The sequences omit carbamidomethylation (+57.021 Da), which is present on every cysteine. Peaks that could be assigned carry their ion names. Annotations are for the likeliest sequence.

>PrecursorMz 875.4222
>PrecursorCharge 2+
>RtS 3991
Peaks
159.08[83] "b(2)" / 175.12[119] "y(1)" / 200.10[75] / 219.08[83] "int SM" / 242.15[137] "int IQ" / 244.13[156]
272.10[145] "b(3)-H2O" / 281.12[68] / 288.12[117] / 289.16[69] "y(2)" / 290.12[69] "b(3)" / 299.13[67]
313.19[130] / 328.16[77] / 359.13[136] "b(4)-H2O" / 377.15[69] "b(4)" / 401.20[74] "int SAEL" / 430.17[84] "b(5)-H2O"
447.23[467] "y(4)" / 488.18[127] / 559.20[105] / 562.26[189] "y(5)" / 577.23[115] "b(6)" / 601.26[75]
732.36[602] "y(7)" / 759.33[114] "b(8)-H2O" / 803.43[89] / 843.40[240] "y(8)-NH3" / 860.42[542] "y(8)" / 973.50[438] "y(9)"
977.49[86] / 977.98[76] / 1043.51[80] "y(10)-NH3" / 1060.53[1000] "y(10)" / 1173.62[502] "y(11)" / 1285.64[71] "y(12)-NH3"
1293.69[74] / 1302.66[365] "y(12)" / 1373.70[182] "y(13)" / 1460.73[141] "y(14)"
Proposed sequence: ASMSAELSIQGLDSANR, probability 0.99
Molecular formula: C70H120N22O28S
Precursor mass error: -3.7 ppm
Explained intensity: 82%
Cleavages seen: 13 of 16
From protein: Myosin light chain kinase, smooth muscle (MYLK, Q15746)
Protein's organism: Homo sapiens
Order taken from the database: A1-S2, G11-L12, S14-A15

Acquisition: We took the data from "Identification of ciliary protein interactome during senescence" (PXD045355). The sample analysed here came from Homo sapiens. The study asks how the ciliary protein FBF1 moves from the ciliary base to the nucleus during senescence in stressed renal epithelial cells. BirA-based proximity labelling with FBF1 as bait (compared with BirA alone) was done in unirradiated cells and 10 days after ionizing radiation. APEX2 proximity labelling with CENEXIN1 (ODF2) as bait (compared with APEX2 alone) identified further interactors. Sample details: strain: RPTEC/TERT1; material: renal proximal tubular epithelial cells; genotype: APEX2 only; extract: streptavidin enrichment of biotinylated proteins. Enzyme: trypsin. The instrument was Q Exactive.